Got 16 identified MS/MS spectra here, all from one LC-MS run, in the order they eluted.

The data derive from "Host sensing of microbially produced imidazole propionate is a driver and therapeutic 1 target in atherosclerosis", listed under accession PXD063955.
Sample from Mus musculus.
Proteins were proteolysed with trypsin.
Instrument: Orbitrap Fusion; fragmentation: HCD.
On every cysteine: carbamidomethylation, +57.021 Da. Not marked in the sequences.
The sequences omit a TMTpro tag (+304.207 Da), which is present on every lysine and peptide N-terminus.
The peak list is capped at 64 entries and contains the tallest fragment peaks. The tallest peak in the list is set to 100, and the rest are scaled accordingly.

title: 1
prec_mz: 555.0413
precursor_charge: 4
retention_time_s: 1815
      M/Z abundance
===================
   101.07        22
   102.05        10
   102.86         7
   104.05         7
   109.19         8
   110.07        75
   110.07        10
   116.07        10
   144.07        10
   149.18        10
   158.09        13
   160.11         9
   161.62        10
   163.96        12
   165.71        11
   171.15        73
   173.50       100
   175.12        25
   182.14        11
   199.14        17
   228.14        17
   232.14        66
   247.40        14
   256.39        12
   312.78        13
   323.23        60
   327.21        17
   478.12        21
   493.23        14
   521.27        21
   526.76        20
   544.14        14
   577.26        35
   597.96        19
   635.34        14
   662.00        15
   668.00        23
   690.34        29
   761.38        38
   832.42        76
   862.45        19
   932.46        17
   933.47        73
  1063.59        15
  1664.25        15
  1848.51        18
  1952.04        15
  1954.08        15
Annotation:
175.12 → y1 +R
232.14 → y2 +G
577.26 → y5 +TED
690.34 → y6 +L
761.38 → y7 +A
832.42 → y8 +A
933.47 → y9 +T
158.09 → y1-17
526.76 → y10-18^2+
327.21 → int(VQV)
101.07 → immonium Q
102.05 → immonium E
110.07 → immonium H
Peptide candidates:
  VVQVSAGDSHTAALTEDGR [90%]
Elemental formula: C86[13C]7H154N26[15N]2O34 | Explained intensity: 42%

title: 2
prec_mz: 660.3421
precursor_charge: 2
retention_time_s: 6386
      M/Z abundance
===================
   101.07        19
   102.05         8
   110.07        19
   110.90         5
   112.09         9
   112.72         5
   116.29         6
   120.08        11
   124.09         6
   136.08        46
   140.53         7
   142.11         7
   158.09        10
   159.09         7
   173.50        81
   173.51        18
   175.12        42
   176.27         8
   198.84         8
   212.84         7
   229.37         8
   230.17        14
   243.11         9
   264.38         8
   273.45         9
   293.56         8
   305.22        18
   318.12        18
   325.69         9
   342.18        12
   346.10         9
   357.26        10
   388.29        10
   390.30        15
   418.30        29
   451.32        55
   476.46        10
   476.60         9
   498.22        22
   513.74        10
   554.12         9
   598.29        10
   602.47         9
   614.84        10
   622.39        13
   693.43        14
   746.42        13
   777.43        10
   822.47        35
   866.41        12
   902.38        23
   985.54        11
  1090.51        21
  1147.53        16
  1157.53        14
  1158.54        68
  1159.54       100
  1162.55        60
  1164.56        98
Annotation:
175.12 → y1 +R
498.22 → y3 +YC
902.38 → y7
418.30 → b1 +L
622.39 → b3 +GF
693.43 → b4 +A
822.47 → b5 +E
985.54 → b6 +Y
158.09 → y1-17
318.12 → y2-17
390.30 → a1
102.05 → immonium E
112.09 → immonium R-17
120.08 → immonium F
136.08 → immonium Y
305.22 → tag ion
Peptide candidates:
  LGFAEYCR [99%]
Elemental formula: C53[13C]7H91N13[15N]2O16S | Explained intensity: 28%

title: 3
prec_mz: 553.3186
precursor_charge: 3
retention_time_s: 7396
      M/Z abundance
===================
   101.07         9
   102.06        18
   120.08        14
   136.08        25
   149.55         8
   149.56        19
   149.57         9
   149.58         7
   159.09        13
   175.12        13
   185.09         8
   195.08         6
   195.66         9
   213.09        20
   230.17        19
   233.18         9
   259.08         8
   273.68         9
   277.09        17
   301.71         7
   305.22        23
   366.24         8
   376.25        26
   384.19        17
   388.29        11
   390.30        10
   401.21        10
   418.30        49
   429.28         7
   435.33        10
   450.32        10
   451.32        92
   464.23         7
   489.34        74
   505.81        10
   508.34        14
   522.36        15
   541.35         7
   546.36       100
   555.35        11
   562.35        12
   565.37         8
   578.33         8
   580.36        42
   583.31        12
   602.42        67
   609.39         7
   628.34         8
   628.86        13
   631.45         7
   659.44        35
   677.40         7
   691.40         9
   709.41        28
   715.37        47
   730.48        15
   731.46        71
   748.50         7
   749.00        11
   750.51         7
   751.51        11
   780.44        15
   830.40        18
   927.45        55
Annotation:
451.32 → y1 +K
580.36 → y2 +E
709.41 → y3 +E
780.44 → y4 +A
376.25 → b1 +A
489.34 → b2 +L
602.42 → b3 +L
731.46 → b4 +E
562.35 → y2-18
691.40 → y3-18
102.06 → immonium E
305.22 → tag ion
Peptide candidates:
  ALLEM(+15.99)AEEK [99%]
Elemental formula: C60[13C]14H126N12[15N]4O23S | Explained intensity: 37%

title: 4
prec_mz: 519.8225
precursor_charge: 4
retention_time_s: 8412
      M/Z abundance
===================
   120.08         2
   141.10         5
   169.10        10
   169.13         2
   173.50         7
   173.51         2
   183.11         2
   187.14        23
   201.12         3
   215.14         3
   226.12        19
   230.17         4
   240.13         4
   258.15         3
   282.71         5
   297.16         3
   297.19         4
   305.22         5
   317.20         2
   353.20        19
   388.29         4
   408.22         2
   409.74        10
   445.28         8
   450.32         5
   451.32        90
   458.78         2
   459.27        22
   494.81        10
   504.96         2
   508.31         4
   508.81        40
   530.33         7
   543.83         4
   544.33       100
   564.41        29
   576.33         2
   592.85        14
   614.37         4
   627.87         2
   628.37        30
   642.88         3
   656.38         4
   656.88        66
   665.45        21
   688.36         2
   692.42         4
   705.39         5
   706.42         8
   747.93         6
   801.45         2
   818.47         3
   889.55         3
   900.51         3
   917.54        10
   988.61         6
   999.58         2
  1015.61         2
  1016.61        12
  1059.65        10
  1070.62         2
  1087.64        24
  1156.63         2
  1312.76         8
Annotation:
451.32 → y1 +K
564.41 → y2 +L
282.71 → y2^2+
665.45 → y3 +T
705.39 → b3 +RED
353.20 → b3^2+
818.47 → b4 +L
409.74 → b4^2+
917.54 → b5 +V
459.27 → b5^2+
1016.61 → b6 +V
508.81 → b6^2+
1087.64 → b7 +A
544.33 → b7^2+
592.85 → b8^2+ +P
628.37 → b9^2+ +A
1312.76 → b10 +G
656.88 → b10^2+
706.42 → b11^2+ +V
688.36 → b3-17
801.45 → b4-17
900.51 → b5-17
999.58 → b6-17
1070.62 → b7-17
747.93 → b12-18^2+
889.55 → a5
988.61 → a6
1059.65 → a7
141.10 → int(AP-28)
169.10 → int(AP)
183.11 → int(VT-18)
187.14 → int(TL-28)
201.12 → int(VT)
215.14 → int(TL)
226.12 → int(PAG)
240.13 → int(APA)
258.15 → int(GVT)
297.16 → int(APAG)
305.22 → tag ion
Peptide candidates:
  REDLVVAPAGVTLK [99%]
Elemental formula: C81[13C]14H164N20[15N]4O26 | Explained intensity: 87%

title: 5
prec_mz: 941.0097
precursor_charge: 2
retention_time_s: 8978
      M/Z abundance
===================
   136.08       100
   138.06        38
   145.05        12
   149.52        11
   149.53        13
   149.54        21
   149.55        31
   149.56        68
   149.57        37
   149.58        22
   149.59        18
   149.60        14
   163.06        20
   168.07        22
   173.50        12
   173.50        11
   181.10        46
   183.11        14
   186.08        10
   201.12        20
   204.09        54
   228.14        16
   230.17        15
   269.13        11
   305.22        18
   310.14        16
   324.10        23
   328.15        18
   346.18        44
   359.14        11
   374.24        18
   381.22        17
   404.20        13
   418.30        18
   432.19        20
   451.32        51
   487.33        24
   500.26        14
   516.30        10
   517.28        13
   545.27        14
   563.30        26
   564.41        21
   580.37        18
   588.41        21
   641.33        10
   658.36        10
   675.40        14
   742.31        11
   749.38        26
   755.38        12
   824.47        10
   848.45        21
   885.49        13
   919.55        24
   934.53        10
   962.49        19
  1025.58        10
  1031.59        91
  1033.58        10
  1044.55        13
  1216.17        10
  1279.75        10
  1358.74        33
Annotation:
451.32 → y1 +K
580.37 → y2 +E
919.55 → y5 +PEL
1033.58 → y6 +N
563.30 → b2 +EE
749.38 → b3 +W
848.45 → b4 +V
962.49 → b5 +N
305.22 → tag ion
Peptide candidates:
  EEWVNPELEK [90%]
Elemental formula: C73[13C]14H135N15[15N]4O26 | Explained intensity: 15%

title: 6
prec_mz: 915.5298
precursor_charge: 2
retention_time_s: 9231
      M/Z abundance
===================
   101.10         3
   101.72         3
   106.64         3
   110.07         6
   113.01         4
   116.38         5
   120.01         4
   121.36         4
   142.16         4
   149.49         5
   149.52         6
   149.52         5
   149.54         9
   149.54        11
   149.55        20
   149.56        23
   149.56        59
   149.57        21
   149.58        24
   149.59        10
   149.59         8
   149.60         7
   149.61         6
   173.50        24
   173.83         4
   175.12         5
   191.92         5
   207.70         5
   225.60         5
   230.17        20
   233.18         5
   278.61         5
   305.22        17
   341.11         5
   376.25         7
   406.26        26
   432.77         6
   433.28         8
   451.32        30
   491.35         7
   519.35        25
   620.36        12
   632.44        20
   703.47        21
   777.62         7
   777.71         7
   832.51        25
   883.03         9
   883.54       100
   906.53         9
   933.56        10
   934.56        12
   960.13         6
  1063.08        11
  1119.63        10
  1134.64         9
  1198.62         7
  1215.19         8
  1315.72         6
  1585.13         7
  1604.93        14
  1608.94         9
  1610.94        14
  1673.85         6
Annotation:
451.32 → y1 +K
406.26 → b1 +T
519.35 → b2 +I
632.44 → b3 +L
703.47 → b4 +A
832.51 → b5 +E
933.56 → b6 +T
1119.63 → b8 +EG
934.56 → y6-64
1134.64 → y8-64
491.35 → a2
883.54 → precursor-64^2+
906.53 → precursor-18^2+
305.22 → tag ion
Peptide candidates:
  TILAETEGM(+15.99)LK [99%]
Elemental formula: C68[13C]14H142N14[15N]4O25S | Explained intensity: 40%

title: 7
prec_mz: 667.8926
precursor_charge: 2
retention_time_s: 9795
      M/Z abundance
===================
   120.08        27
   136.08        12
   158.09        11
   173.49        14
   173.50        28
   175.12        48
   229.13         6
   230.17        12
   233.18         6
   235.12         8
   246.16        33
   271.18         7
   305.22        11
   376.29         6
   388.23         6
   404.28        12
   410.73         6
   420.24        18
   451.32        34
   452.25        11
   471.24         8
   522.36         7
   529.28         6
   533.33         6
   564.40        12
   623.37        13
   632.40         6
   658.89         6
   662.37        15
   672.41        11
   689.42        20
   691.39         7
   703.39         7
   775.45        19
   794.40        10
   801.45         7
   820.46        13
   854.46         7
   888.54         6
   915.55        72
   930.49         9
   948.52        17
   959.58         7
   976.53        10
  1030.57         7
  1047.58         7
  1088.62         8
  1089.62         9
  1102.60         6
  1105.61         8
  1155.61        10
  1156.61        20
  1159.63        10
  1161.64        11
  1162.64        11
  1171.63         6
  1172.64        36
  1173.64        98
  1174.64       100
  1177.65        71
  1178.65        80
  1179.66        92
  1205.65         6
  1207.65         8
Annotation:
175.12 → y1 +R
703.39 → y6
915.55 → y8 +VL
420.24 → b1 +D
632.40 → b3 +VL
689.42 → b4 +G
820.46 → b5 +M
948.52 → b6 +Q
1047.58 → b7 +V
158.09 → y1-17
271.18 → y2-17
658.89 → precursor-18^2+
305.22 → tag ion
Peptide candidates:
  DVLGMQVLR [95%]
Elemental formula: C52[13C]7H104N14[15N]2O16S | Explained intensity: 20%
Further peaks fit a co-eluting peptide: VEELLAEAR, 2+, precursor 667.39. Ions: y2 246.16, b2 533.33, b3 662.37, y6 672.41, b4 775.45, y7 801.45, b5 888.54, y8 930.49, b6 959.58, b7 1088.62

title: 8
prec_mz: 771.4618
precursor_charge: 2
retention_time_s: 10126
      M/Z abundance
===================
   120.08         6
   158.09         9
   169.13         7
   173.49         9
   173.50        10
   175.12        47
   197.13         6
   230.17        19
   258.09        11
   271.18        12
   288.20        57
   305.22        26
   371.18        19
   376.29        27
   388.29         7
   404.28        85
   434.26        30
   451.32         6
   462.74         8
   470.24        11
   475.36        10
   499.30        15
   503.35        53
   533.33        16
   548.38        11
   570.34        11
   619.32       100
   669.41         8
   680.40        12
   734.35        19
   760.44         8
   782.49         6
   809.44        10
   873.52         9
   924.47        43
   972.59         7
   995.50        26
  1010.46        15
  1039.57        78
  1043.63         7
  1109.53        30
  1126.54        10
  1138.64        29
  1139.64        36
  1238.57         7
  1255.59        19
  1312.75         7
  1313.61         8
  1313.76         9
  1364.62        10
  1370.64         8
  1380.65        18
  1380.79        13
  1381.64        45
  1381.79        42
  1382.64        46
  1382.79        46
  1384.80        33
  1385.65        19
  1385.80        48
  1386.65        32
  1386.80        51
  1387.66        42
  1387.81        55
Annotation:
175.12 → y1 +R
499.30 → y5
570.34 → y6 +A
669.41 → y7 +V
782.49 → y8 +L
1039.57 → y10 +PC
1138.64 → y11 +V
404.28 → b1 +V
503.35 → b2 +V
760.44 → b4 +PC
873.52 → b5 +L
972.59 → b6 +V
1043.63 → b7 +A
158.09 → y1-17
376.29 → a1
475.36 → a2
371.18 → int(PCL)
470.24 → int(VPCL)
305.22 → tag ion
1139.64 → y11 iso1
Peptide candidates:
  VVPCLVAPVAGR [99%]
Elemental formula: C63[13C]7H121N17[15N]2O17S | Explained intensity: 32%
Further peaks fit a co-eluting peptide: EVFEDAMEIR, 2+, precursor 771.89. Ions: y2 288.20, b2 533.33, y5 619.32, b3 680.40, y6 734.35, b4 809.44, b5 924.47, b6 995.50, y8 1010.46, y9 1109.53, b7 1126.54, b8 1255.59

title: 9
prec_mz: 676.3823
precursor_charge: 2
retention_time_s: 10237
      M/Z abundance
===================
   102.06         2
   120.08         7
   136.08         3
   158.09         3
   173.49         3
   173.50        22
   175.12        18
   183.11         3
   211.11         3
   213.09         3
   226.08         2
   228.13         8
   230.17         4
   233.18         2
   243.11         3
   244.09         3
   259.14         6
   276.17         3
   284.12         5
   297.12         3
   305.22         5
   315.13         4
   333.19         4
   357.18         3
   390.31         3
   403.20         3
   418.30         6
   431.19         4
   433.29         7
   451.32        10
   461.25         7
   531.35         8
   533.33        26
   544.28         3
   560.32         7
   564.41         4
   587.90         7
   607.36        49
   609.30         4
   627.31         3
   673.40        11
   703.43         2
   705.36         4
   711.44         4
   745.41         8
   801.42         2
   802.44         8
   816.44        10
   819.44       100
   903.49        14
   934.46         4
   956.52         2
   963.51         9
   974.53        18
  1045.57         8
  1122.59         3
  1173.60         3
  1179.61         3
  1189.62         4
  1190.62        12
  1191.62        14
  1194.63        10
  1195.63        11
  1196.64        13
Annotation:
175.12 → y1 +R
276.17 → y2 +T
607.36 → y5 +AFI
819.44 → y7 +PD
934.46 → y8 +D
418.30 → b1 +I
533.33 → b2 +D
745.41 → b4 +PD
816.44 → b5 +A
963.51 → b6 +F
158.09 → y1-17
259.14 → y2-17
705.36 → y6-17
801.42 → y7-18
390.31 → a1
213.09 → int(DP)
284.12 → int(PDA)
431.19 → int(PDAF)
544.28 → int(PDAFI)
120.08 → immonium F
305.22 → tag ion
Peptide candidates:
  IDPDAFITR [99%]
Elemental formula: C55[13C]7H99N13[15N]2O18 | Explained intensity: 50%

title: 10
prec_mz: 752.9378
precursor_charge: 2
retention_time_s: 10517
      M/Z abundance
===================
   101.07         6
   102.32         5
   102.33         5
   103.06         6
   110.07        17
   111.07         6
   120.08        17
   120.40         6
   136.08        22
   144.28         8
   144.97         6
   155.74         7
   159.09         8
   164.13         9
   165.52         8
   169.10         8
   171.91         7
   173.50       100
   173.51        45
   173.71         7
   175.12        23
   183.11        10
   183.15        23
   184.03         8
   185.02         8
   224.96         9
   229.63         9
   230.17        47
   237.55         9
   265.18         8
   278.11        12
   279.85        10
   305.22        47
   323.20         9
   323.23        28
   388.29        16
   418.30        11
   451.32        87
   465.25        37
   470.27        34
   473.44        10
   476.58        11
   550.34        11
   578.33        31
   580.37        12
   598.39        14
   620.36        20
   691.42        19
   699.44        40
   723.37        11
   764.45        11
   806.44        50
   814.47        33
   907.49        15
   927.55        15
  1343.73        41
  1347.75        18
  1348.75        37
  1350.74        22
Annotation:
451.32 → y1 +K
598.39 → y2 +F
699.44 → y3 +T
814.47 → y4 +D
927.55 → y5 +L
465.25 → b1 +C
578.33 → b2 +L
691.42 → b3 +L
806.44 → b4 +D
907.49 → b5 +T
550.34 → a2
120.08 → immonium F
305.22 → tag ion
Peptide candidates:
  CLLDTFK [99%]
Elemental formula: C56[13C]14H115N11[15N]4O18S | Explained intensity: 36%

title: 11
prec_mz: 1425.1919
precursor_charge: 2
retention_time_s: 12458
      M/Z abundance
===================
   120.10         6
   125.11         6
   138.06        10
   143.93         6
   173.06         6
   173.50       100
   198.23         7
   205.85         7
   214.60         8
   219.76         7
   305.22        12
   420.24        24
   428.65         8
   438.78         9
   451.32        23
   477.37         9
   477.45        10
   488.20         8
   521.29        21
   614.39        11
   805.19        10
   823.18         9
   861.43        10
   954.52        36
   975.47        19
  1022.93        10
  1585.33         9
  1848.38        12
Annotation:
451.32 → y1 +K
614.39 → y2 +Y
954.52 → y5 +PEN
420.24 → b1 +D
521.29 → b2 +T
861.43 → b5 +PEN
975.47 → b6 +N
305.22 → tag ion
Peptide candidates:
  DTPENNPDTPFDFTPENYK [90%]
Elemental formula: C115[13C]14H187N25[15N]4O43 | Explained intensity: 38%

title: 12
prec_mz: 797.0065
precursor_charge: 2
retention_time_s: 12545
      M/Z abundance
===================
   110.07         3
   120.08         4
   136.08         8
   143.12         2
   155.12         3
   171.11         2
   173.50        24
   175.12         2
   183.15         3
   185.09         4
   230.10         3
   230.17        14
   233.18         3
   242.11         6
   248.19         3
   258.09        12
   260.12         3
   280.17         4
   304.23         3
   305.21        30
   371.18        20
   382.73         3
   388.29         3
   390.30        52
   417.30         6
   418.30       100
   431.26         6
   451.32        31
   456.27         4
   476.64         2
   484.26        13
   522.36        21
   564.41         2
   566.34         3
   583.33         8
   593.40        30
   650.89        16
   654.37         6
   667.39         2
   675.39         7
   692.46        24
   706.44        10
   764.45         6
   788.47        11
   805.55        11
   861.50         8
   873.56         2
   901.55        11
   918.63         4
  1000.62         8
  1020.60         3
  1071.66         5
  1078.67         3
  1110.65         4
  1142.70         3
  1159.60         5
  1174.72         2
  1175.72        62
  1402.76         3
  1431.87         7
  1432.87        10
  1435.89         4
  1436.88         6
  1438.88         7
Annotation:
451.32 → y1 +K
522.36 → y2 +A
593.40 → y3 +A
692.46 → y4 +V
805.55 → y5 +I
918.63 → y6 +L
1078.67 → y7 +C
1175.72 → y8 +P
418.30 → b1 +I
675.39 → b3 +PC
788.47 → b4 +L
901.55 → b5 +I
1000.62 → b6 +V
1071.66 → b7 +A
1142.70 → b8 +A
390.30 → a1
873.56 → a5
143.12 → int(VA-28)
171.11 → int(VA)
230.10 → int(PC-28)
258.09 → int(PC)
371.18 → int(PCL)
484.26 → int(PCLI)
583.33 → int(PCLIV)
654.37 → int(PCLIVA)
305.21 → tag ion
Peptide candidates:
  IPCLIVAAK [99%]
Elemental formula: C61[13C]14H131N13[15N]4O17S | Explained intensity: 70%

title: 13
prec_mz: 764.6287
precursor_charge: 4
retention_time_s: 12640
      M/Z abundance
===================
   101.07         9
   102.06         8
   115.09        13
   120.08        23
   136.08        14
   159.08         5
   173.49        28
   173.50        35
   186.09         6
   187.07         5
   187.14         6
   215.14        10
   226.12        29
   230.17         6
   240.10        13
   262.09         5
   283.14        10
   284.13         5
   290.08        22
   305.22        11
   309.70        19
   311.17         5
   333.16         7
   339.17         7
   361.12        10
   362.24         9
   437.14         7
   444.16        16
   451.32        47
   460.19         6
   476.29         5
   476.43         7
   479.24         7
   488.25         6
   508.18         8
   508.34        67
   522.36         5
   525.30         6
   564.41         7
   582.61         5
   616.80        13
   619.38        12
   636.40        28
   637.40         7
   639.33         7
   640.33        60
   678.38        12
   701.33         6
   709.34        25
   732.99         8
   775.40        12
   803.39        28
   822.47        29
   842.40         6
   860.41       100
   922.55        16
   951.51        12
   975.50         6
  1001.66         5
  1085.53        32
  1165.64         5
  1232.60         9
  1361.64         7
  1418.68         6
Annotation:
451.32 → y1 +K
508.34 → y2 +G
636.40 → y3 +Q
822.47 → y5 +GE
951.51 → y6 +E
1165.64 → y8 +TL
362.24 → b1 +G
525.30 → b2 +Y
640.33 → b3 +D
803.39 → b4 +Y
860.41 → b5 +G
1085.53 → b7 +PQ
1232.60 → b8 +F
619.38 → y3-17
842.40 → b5-18
775.40 → a4
159.08 → int(EG-28)
186.09 → int(QG)
187.07 → int(EG)
187.14 → int(TL-28)
215.14 → int(TL)
226.12 → int(PQ)
262.09 → int(CE-28)
283.14 → int(GPQ)
290.08 → int(CE)
333.16 → int(FQG)
361.12 → int(CEA)
460.19 → int(GICE)
101.07 → immonium Q
102.06 → immonium E
120.08 → immonium F
136.08 → immonium Y
305.22 → tag ion
Peptide candidates:
  GYDYGPQFQGICEATLEGEQGK [99%]
Elemental formula: C122[13C]14H205N29[15N]4O44S | Explained intensity: 67%

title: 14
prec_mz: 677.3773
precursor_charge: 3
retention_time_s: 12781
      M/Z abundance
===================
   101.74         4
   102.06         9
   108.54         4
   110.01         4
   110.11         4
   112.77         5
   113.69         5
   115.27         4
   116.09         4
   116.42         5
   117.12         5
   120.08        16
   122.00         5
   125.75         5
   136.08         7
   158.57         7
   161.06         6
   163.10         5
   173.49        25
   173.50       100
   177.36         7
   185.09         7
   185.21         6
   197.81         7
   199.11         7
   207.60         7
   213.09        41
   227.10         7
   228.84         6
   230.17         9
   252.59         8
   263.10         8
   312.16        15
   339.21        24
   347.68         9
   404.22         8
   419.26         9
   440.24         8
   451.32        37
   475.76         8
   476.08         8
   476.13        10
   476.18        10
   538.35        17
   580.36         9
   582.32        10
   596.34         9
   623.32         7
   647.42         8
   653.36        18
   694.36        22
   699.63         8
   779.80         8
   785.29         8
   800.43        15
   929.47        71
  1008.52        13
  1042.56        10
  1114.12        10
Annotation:
451.32 → y1 +K
580.36 → y2 +E
339.21 → y3^2+ +P
419.26 → b1 +N
582.32 → b2 +Y
653.36 → b3 +A
800.43 → b4 +F
929.47 → b5 +E
1042.56 → b6 +I
312.16 → int(PDV)
102.06 → immonium E
120.08 → immonium F
136.08 → immonium Y
Peptide candidates:
  NYAFEIPDVPEK [99%]
Elemental formula: C82[13C]14H146N16[15N]4O27 | Explained intensity: 34%

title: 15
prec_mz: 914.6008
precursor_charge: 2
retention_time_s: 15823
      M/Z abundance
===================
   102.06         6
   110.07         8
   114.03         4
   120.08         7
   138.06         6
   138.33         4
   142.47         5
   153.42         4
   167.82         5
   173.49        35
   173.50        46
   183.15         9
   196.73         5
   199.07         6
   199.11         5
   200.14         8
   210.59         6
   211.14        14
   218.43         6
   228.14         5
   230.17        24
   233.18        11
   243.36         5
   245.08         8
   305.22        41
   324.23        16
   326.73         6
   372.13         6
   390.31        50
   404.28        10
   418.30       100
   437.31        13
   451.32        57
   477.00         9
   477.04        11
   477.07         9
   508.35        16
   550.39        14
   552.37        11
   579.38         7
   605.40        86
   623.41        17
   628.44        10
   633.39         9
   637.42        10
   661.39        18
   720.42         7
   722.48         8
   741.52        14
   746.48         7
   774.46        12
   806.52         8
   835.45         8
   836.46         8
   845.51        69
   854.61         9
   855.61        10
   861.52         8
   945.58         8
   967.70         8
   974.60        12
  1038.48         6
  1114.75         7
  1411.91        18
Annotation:
451.32 → y1 +K
508.35 → y2 +G
605.40 → y3 +P
861.52 → y5 +QQ
974.60 → y6 +I
418.30 → b1 +I
628.44 → b3 +PI
741.52 → b4 +L
854.61 → b5 +L
967.70 → b6 +I
390.31 → a1
324.23 → int(PIL)
437.31 → int(PILL)
305.22 → tag ion
Peptide candidates:
  IPILLIQQPGK [99%]
Elemental formula: C74[13C]14H152N16[15N]4O20 | Explained intensity: 44%

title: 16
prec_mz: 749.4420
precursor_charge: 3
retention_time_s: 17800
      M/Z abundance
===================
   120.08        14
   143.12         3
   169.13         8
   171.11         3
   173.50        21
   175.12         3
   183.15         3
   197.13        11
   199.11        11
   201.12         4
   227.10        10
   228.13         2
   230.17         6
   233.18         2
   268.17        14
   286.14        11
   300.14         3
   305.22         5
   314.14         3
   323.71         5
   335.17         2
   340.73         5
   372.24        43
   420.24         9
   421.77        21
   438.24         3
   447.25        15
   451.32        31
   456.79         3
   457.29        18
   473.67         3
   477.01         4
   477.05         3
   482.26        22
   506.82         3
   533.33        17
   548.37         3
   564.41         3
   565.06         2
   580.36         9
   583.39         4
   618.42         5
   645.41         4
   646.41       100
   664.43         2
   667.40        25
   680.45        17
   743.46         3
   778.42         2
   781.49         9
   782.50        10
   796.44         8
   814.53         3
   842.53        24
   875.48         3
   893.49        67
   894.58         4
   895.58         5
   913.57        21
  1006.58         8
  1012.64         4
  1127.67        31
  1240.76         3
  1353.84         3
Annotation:
451.32 → y1 +K
580.36 → y2 +E
667.40 → y3 +S
796.44 → y4 +E
893.49 → y5 +P
447.25 → y5^2+
1006.58 → y6 +L
420.24 → b1 +D
533.33 → b2 +L
646.41 → b3 +L
743.46 → b4 +P
842.53 → b5 +V
913.57 → b6 +A
1012.64 → b7 +V
1127.67 → b8 +D
1240.76 → b9 +I
1353.84 → b10 +L
778.42 → y4-18
875.48 → y5-18
438.24 → y5-18^2+
618.42 → a3
814.53 → a5
143.12 → int(VA-28)
169.13 → int(PV-28)
171.11 → int(VA)
197.13 → int(PV)
199.11 → int(PE-28)
227.10 → int(PE)
268.17 → int(PVA)
286.14 → int(AVD)
314.14 → int(PES)
482.26 → int(PVAVD)
305.22 → tag ion
Peptide candidates:
  DLLPVAVDILPESEK [99%]
Elemental formula: C90[13C]14H174N18[15N]4O31 | Explained intensity: 68%